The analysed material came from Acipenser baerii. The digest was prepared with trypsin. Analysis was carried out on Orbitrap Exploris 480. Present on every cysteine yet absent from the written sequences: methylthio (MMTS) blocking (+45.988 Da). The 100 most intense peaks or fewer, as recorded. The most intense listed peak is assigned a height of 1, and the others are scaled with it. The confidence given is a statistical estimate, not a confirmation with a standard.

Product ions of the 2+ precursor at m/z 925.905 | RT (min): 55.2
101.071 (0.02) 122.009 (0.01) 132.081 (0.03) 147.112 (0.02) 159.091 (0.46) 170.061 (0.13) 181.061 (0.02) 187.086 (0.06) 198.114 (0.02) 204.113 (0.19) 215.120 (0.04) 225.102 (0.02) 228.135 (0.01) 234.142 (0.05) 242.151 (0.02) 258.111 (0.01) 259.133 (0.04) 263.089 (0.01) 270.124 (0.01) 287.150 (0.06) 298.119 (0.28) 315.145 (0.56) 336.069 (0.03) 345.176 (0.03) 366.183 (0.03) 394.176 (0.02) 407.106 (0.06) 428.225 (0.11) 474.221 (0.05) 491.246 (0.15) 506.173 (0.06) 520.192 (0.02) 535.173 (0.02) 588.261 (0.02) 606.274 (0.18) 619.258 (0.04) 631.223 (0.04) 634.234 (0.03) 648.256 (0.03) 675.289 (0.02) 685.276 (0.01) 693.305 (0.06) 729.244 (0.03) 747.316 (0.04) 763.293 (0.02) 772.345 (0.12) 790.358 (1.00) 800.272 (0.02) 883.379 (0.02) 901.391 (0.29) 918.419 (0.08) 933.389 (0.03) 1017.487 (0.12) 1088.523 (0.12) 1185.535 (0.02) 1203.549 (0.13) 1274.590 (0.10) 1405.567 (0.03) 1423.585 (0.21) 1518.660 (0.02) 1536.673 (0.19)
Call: WQICADAVQPSN(deam)QESK (98%)
Monoisotopic mass: 1849.7975 Da
Intensity explained: 83%
Protein: Guanylate cyclase (EOD39_8564, A0A662YZ26)
Protein positions: 2390-2405
Neutral mass: 1849.795 Da
Order not shown by the fragments: W1-Q2, Q13-E14
Explained peaks: 101.07: imm Q | 147.11: y1 | 159.09: imm W | 228.14: internal VQ | 234.14: y2 | 242.15: internal QI | 258.11: internal QE | 263.09: internal IC | 287.15: a2 | 298.12: b2-NH3 | 315.15: b2 | 336.07: internal CAD | 345.18: y3-H2O | 407.11: internal CADA | 428.23: b3 | 474.22: y4-NH3 | 491.25: y4 | 588.26: y5-H2O | 606.27: y5 | 648.26: b5 | 675.29: y6-H2O | 693.31: y6 | 763.29: b6 | 772.35: y7-H2O | 790.36: y7 | 901.39: y8-NH3 | 918.42: y8 | 933.39: b8 | 1017.49: y9 | 1088.52: y10 | 1185.54: y11-H2O | 1203.55: y11 | 1274.59: y12 | 1405.57: y13-H2O | 1423.59: y13 | 1518.66: y14-H2O | 1536.67: y14